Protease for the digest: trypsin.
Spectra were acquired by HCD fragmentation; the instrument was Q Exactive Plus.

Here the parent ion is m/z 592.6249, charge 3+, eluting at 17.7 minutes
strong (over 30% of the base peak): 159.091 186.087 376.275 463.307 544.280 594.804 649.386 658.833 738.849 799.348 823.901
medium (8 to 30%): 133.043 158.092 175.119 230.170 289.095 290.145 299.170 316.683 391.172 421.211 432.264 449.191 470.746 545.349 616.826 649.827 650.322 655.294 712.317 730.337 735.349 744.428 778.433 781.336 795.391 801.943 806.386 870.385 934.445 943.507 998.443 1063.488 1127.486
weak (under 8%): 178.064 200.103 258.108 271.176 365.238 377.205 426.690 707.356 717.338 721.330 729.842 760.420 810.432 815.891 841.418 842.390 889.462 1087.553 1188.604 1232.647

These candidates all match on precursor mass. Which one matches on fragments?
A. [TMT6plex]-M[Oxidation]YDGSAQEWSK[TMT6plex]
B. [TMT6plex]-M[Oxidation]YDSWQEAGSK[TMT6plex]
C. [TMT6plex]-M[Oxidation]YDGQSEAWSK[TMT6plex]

A = [TMT6plex]-M[Oxidation]YDGSAQEWSK[TMT6plex]. Matched b and y ions: 11 for A, 4 for B and 7 for C.

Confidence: 99%
Peak assignments: 159.091 imm. W; 230.170 whole tag; 316.683 y3-NH3(2+); 376.275 y1; 377.205 b1; 463.307 y2; 649.386 y3; 655.294 b3; 712.317 b4; 735.349 b5-CH4SO; 760.420 y4-H2O; 778.433 y4; 781.336 b5-H2O; 799.348 b5; 806.386 b6-CH4SO; 842.390 a6; 870.385 b6; 889.462 y5-NH3; 934.445 b7-CH4SO; 998.443 b7; 1063.488 b8-CH4SO; 1127.486 b8